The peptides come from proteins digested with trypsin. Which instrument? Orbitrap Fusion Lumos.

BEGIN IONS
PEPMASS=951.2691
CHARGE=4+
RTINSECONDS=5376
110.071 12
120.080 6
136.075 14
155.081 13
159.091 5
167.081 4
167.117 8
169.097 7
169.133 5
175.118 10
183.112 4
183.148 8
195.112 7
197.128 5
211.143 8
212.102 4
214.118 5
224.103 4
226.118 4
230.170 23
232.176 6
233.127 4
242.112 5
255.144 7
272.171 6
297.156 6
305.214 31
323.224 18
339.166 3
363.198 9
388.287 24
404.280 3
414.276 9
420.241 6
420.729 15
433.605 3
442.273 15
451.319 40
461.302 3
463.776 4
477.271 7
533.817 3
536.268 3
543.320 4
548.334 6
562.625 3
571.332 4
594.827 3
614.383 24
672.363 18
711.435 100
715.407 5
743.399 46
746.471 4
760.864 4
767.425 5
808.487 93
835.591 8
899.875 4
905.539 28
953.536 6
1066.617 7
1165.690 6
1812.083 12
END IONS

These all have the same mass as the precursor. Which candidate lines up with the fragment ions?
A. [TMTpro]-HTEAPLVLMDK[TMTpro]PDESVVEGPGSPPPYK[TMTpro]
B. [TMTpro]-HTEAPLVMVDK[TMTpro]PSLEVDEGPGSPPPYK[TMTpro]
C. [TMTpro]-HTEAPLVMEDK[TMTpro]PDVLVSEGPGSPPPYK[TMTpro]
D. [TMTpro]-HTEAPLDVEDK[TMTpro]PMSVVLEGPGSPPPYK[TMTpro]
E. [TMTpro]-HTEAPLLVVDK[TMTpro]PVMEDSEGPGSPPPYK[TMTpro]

[TMTpro]-HTEAPLLVVDK[TMTpro]PVMEDSEGPGSPPPYK[TMTpro], choice E.

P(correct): 99%
Marked peaks:
  451.32 y_1+
  614.38 y_2+
  711.44 y_3+
  808.49 y_4+
  905.54 y_5+
  442.27 b_1+
  543.32 b_2+
  672.36 b_3+
  743.40 b_4+
  420.73 b_5++
  953.54 b_6+
  477.27 b_6++
  1066.62 b_7+
  533.82 b_7++
  1165.69 b_8+
  1812.08 b_11+
  363.20 b_4-H2O++
  414.28 a_1+
  715.41 a_4+
  155.08 int GP
  167.12 int PP-CO
  169.10 int AP
  169.13 int PV-CO
  183.15 int PL-CO
  195.11 int PP
  197.13 int PV
  211.14 int PL
  212.10 int GPG
  224.10 int PGS-H2O
  242.11 int PGS
  339.17 int PGSP
  548.33 int DK[TMTpro]
  746.47 int VVDK[TMTpro]
  110.07 imm. H
  136.08 imm. Y
  305.21 whole tag